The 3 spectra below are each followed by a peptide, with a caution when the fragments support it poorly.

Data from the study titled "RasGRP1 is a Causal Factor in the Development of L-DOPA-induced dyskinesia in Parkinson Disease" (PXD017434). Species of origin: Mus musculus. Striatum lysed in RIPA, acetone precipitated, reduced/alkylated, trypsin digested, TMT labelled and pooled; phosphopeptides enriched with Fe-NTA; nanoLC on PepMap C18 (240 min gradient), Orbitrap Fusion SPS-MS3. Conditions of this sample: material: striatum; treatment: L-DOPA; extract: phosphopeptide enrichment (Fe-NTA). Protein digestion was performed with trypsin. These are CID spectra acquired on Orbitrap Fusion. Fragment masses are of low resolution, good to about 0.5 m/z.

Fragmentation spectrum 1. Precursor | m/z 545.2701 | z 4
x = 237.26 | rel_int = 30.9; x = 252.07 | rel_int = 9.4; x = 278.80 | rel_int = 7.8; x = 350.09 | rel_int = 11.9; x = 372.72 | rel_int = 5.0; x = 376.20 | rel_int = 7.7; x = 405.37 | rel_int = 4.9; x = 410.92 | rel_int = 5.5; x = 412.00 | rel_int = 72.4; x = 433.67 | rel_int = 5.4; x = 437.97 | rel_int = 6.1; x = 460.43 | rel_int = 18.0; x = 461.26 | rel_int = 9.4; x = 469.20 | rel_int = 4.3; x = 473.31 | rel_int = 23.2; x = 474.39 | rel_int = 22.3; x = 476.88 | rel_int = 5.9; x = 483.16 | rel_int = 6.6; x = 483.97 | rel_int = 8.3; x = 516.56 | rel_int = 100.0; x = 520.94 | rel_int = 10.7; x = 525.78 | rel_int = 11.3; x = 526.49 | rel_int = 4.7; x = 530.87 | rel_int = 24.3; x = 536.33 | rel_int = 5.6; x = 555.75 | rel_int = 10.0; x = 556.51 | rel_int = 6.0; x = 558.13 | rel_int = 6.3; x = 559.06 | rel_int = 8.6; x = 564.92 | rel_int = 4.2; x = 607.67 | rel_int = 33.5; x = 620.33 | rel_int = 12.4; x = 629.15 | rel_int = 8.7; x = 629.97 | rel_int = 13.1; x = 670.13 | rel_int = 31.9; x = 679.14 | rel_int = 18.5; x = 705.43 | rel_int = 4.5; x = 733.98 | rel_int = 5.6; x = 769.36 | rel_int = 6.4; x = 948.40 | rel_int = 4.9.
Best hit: (tmt)-GM(ox)YDGPVYEVPAT(ph)PK(tmt) [firm]
What each peak is: 237.26 = y2++; 278.80 = y3-H3PO4++; 376.20 = y1; 412.00 = y5++; 473.31 = y2; 476.88 = y7-H3PO4++; 483.16 = b7++; 520.94 = p-H3PO4++++; 525.78 = y7++; 555.75 = b8-H2O++; 564.92 = b8++; 607.67 = y8++; 620.33 = b9-H2O++; 629.15 = b9++; 670.13 = b10-H2O++; 679.14 = b10++; 705.43 = y10++; 733.98 = y11++; 769.36 = b5

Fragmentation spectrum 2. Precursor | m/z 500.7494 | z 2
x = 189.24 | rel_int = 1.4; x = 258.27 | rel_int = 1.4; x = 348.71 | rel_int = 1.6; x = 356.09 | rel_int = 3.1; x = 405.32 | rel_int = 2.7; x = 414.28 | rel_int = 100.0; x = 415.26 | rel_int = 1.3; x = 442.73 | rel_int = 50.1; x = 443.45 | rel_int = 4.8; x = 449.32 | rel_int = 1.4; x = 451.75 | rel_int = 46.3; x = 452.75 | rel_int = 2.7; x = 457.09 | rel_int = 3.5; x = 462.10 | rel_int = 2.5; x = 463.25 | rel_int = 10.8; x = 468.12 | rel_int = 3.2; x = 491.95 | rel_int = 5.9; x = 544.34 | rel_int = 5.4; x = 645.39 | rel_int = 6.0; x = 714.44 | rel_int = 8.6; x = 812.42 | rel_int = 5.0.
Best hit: (tmt)-SNITS(ph)LG [firm]
What each peak is: 258.27 = y3-H3PO4; 356.09 = y3; 414.28 = b2-NH3; 415.26 = b2-NH3 isotope; 451.75 = p-H3PO4++; 457.09 = y4; 491.95 = p-H2O++; 544.34 = b3; 645.39 = b4; 714.44 = b5-H3PO4; 812.42 = b5

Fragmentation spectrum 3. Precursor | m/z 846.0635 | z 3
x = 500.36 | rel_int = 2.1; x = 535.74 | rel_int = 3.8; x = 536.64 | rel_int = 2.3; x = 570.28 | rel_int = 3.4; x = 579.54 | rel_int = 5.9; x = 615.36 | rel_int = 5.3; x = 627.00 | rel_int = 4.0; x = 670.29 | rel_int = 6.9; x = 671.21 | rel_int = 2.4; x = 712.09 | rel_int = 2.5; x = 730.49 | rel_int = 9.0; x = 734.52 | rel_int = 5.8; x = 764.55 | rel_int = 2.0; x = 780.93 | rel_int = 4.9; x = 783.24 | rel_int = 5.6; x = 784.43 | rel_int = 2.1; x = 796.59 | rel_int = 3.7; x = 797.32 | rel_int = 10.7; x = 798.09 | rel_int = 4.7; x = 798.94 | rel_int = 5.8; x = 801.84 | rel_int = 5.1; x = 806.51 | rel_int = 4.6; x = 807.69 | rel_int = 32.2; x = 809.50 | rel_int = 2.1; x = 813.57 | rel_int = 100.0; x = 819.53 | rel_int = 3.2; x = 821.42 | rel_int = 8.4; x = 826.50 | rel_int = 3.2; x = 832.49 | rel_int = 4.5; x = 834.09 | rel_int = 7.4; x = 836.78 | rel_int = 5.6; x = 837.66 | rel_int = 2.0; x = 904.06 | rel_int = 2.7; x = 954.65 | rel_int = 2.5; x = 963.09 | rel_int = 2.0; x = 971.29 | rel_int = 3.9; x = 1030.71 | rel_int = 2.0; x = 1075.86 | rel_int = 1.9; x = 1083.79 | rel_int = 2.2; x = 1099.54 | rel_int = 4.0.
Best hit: (tmt)-NLHQSNFS(ph)LSGAQIDDNNPR [fair]; else (tmt)-NLHQSNFSLS(ph)GAQIDDNNPR [speculative]
The site of the modification is ambiguous.
What each peak is for the leading candidate: 500.36 = y4; 615.36 = y5; 627.00 = b9-H3PO4++; 730.49 = y6; 807.69 = y14++; 809.50 = b5; 813.57 = p-H3PO4+++; 904.06 = b14++; 1099.54 = y10